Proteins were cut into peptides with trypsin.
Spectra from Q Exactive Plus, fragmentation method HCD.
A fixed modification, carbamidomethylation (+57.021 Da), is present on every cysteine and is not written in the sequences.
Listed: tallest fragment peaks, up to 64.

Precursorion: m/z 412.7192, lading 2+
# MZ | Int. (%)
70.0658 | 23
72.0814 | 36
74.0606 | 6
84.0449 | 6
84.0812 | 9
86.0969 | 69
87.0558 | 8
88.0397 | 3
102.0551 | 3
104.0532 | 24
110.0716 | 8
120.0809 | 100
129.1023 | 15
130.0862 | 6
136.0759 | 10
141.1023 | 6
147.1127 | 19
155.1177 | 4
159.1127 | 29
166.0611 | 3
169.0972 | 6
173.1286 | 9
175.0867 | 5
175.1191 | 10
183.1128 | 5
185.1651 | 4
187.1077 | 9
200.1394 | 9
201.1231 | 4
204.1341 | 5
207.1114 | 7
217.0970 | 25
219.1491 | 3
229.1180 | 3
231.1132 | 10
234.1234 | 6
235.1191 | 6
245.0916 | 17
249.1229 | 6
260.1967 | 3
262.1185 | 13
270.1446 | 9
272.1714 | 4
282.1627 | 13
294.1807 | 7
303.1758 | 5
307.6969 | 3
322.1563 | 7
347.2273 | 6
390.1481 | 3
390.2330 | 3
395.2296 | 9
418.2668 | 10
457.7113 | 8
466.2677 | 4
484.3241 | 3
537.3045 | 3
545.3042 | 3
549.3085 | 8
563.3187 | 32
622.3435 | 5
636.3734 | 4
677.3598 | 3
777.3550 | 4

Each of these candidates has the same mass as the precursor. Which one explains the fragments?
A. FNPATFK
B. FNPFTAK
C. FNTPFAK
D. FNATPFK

Answer: A
Matched b and y ions stand at 8 for A, 6 for B, 5 for C and 6 for D.

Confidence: firm
Fragment ions: imm. P = 70.07 | imm. T = 74.06 | imm. K-NH3 = 84.08 | imm. N = 87.06 | imm. F = 120.08 | y1-H2O = 129.10 | y1-NH3 = 130.09 | y1 = 147.11 | a2 = 234.12 | b2-NH3 = 245.09 | b2 = 262.12 | internal PAT = 270.14 | y5^2 = 282.16 | y2 = 294.18 | y3 = 395.23 | y4 = 466.27 | y5-H2O = 545.30 | y5 = 563.32 | y6 = 677.36